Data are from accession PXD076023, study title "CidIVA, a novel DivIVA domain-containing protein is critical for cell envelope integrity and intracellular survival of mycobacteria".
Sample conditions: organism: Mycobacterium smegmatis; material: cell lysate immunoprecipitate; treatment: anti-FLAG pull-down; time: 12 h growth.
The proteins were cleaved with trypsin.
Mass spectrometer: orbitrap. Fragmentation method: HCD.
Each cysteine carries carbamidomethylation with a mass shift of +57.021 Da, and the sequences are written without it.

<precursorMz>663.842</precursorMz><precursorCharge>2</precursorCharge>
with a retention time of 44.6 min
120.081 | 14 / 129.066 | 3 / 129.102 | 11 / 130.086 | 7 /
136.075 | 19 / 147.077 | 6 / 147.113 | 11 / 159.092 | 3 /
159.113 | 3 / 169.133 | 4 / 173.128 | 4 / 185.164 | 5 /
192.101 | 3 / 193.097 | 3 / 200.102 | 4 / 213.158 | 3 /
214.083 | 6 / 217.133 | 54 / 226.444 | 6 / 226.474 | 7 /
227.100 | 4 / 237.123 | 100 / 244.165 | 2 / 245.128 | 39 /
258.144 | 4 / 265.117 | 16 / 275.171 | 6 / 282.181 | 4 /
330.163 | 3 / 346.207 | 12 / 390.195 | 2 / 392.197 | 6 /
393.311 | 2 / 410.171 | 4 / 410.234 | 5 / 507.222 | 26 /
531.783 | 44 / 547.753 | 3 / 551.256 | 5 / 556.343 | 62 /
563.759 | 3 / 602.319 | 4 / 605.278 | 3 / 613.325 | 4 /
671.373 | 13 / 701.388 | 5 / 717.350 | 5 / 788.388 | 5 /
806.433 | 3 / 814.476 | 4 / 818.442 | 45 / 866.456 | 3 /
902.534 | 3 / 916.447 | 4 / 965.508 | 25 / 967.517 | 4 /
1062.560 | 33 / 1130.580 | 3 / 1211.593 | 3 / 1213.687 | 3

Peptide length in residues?
A total of 11 residues.

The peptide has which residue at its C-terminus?
K = lysine.

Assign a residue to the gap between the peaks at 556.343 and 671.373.
Measured gap 115.030 versus residue mass 115.027: a match to aspartate (D).

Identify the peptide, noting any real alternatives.
TYPFFDPIAQK
Confidence: 99%

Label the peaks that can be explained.
237.123: a2 | 556.343: y5 | 217.133: int. PF-CO | 818.442: y7 | 531.783: y9++ | 245.128: int. PF | 1062.560: y9 | 507.222: int. PFFD | 965.508: y8 | 136.075: imm. Y | 265.117: b2 | 120.081: imm. F | 671.373: y6 | 346.207: y3 | 147.113: y1 | 129.102: y1-H2O | 130.086: y1-NH3 | 275.171: y2 | 392.197: int. PFF | 258.144: y2-NH3 | 410.171: int. FFD | 200.102: int. AQ | 282.181: int. PIA

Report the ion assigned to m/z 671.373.
The signal at m/z 671.373 is annotated y6: the last 6 residues (DPIAQK), charge 1+.

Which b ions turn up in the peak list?
b2.

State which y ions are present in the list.
y1, y2, y3, y5, y6, y7, y8 and y9.